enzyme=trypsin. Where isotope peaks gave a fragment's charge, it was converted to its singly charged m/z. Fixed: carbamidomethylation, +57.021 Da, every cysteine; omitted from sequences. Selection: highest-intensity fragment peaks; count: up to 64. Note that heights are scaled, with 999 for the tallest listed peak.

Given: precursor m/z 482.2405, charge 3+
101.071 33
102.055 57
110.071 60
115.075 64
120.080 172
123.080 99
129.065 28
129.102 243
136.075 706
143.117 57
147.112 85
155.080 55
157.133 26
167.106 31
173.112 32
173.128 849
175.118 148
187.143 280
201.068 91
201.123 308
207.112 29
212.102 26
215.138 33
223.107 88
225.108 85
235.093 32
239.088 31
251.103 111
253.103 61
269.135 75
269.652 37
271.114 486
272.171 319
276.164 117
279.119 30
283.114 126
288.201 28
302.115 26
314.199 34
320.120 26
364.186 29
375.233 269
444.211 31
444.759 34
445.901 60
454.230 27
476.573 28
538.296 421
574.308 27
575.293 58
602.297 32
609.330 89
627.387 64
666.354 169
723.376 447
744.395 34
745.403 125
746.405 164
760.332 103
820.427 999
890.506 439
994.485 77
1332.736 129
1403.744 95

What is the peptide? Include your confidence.
SLYSSSPGGAYVTR
Match confidence: 0.99

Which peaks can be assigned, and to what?
101.071 internal GA-CO
129.065 internal GA
136.075 Y immonium
155.080 internal PG
173.128 a(2)
175.118 y(1)
201.123 b(2)
212.102 internal PGG
223.107 internal YS-CO
251.103 internal YS
269.652 y(4)^2
276.164 y(2)
364.186 b(3)
375.233 y(3)
454.230 y(9)^2
538.296 y(4)
609.330 y(5)
666.354 y(6)
723.376 y(7)
820.427 y(8)
994.485 y(10)

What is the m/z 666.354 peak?
The peak at m/z 666.354 is the ion y(6), which here means the last 6 residues (GAYVTR), charge 1+.

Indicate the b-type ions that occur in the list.
b2 and b3.